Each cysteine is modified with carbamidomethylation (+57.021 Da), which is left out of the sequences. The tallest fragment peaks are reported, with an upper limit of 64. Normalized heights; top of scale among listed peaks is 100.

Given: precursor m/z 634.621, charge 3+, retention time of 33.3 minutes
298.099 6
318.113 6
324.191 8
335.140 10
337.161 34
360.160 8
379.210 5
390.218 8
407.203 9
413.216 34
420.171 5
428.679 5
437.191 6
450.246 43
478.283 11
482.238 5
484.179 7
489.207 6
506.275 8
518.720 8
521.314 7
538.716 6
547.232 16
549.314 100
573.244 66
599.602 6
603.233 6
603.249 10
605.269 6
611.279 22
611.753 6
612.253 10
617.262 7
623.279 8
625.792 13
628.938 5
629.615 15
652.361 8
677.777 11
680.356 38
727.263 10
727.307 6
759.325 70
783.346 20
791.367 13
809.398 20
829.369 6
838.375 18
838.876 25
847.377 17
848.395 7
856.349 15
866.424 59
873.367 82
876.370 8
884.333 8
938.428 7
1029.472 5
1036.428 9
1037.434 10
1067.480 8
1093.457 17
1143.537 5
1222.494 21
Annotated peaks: 413.216 [y3] | 573.244 [y4] | 759.325 [y5] | 873.367 [y6] | 437.191 [y6²⁺] | 1036.428 [y7] | 518.720 [y7²⁺] | 1093.457 [y8] | 547.232 [y8²⁺] | 1222.494 [y9] | 611.753 [y9²⁺] | 783.346 [y12²⁺] | 847.377 [y13²⁺] | 337.161 [b3] | 450.246 [b4] | 549.314 [b5] | 680.356 [b6] | 809.398 [b7] | 866.424 [b8] | 1029.472 [b9] | 1143.537 [b10] | 856.349 [y6-NH3] | 428.679 [y6-NH3²⁺] | 538.716 [y8-NH3²⁺] | 603.233 [y9-NH3²⁺] | 838.375 [y13-H2O²⁺] | 652.361 [a6] | 628.938 [precursor-NH3³⁺] | 298.099 [internal CH] | 318.113 [internal MEG] | 360.160 [internal VME] | 379.210 [internal HQL] | 484.179 [internal WCH] | 838.876 [y13-H2O²⁺ M+1] | 1037.434 [y7 M+1]
Likeliest peptide: AHQLVMEGYNWCHEK (0.99)
Modifications: only the fixed ones
Formula: C83H120N24O24S2
Calculated mass: 1900.8349 Da
Matched intensity: 76%
Cleavages seen: 11 of 14
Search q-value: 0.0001
Order not shown by the fragments: A1-H2, H13-K15

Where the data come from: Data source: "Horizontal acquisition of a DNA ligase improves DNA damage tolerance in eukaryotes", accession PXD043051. The sample under study is from Adineta vaga. Conditions of this sample: material: whole animal soluble protein extract. Enzymatic digestion was performed using trypsin. Instrument of acquisition: timsTOF Pro.